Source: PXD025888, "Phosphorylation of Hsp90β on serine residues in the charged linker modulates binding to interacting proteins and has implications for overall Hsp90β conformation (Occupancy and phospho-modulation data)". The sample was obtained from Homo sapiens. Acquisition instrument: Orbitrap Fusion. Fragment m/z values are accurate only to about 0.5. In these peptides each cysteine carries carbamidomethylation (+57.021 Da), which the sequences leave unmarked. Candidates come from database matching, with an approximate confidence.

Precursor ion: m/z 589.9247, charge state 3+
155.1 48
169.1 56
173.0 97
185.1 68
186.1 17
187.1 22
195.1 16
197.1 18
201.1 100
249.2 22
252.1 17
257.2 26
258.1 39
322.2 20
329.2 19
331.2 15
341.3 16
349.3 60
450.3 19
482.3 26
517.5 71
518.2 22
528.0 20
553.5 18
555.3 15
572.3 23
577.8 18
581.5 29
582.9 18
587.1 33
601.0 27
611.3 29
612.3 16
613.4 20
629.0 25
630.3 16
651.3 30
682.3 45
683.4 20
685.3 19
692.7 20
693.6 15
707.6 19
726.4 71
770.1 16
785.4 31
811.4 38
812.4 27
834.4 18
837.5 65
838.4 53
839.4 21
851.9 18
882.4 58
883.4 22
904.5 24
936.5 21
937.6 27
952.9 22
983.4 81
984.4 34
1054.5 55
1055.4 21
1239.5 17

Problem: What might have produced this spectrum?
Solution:
* AEAGEAGQATAEAECHR(+10) | 0.99

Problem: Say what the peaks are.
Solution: 173.0 (a2), 185.1 (y1), 201.1 (b2), 322.2 (y2), 329.2 (b4), 482.3 (y3), 528.0 (y9(2+)), 582.9 (y10-H2O(2+)), 611.3 (y4), 682.3 (y5), 683.4 (y5 isotope), 785.4 (b9), 811.4 (y6), 882.4 (y7), 883.4 (y7 isotope), 983.4 (y8), 984.4 (y8 isotope), 1054.5 (y9), 1055.4 (y9 isotope), 1239.5 (y11)

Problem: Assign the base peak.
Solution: m/z 201.1 is labelled b2, which refers to the first 2 residues (AE), charge 1+.

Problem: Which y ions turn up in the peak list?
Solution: y1, y2, y3, y4, y5, y6, y7, y8, y9 and y11.

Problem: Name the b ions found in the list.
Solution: b2, b4 and b9.

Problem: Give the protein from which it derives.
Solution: Probable bifunctional dTTP/UTP pyrophosphatase/methyltransferase protein (ASMTL, O95671), residues 260 to 276.